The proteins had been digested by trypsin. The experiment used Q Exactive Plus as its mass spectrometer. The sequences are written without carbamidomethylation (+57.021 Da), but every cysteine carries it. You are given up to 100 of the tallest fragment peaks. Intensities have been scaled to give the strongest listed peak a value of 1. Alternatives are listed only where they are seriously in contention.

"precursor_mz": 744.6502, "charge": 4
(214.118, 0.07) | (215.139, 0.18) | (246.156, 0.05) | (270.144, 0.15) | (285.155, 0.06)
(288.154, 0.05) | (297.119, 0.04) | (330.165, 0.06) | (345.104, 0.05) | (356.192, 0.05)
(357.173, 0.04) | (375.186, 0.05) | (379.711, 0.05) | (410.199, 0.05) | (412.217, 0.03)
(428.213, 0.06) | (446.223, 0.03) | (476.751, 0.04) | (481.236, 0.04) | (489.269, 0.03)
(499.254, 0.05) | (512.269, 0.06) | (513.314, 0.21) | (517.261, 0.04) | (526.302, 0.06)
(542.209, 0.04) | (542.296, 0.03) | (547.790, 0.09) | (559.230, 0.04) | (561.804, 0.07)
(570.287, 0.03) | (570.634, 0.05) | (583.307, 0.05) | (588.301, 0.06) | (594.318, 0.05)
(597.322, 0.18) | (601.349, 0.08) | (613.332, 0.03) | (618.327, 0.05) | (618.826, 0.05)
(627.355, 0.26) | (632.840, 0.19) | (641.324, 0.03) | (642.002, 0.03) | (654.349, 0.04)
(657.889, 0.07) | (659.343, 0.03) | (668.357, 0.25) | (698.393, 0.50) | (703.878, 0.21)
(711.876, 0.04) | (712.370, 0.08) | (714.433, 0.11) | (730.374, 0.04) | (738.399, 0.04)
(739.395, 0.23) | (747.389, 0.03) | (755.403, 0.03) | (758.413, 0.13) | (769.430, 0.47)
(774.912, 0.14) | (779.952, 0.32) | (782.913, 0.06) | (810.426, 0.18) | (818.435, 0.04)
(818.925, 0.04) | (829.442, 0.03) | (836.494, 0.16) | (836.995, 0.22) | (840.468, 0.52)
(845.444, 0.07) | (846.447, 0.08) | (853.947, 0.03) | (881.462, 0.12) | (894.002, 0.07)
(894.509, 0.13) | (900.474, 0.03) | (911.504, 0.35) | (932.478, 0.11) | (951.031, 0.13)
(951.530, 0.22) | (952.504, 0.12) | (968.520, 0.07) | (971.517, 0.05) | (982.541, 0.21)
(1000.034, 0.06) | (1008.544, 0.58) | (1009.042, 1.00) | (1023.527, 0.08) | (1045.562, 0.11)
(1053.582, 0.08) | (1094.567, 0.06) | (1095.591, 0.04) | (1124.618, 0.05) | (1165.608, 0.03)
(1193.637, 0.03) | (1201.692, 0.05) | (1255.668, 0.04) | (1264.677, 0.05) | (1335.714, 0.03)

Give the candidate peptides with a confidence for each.
SSISAAAAAVAAAGRPTANAAAAAAAAAANPAVAR 99%

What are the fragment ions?
246.156 y2; 513.314 y5; 627.355 y6; 698.393 y7; 769.430 y8; 840.468 y9; 911.504 y10; 982.541 y11; 1053.582 y12; 1124.618 y13; 288.154 b3; 375.186 b4; 446.223 b5; 517.261 b6; 588.301 b7; 659.343 b8; 730.374 b9; 829.442 b10; 900.474 b11; 971.517 b12; 1255.668 b15; 270.144 b3-H2O; 357.173 b4-H2O; 428.213 b5-H2O; 499.254 b6-H2O; 570.287 b7-H2O; 641.324 b8-H2O; 712.370 b9-H2O; 1335.714 b16-NH3; 668.357 b16-NH3^2+; 846.447 b20-H2O^2+; 489.269 a6; 214.118 int AAA; 285.155 int AAAA

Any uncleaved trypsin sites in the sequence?
None were missed.

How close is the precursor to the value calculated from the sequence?
Compared with the calculated m/z (744.6497), the error amounts to +0.7 ppm.

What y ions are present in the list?
y2, y5, y6, y7, y8, y9, y10, y11, y12 and y13.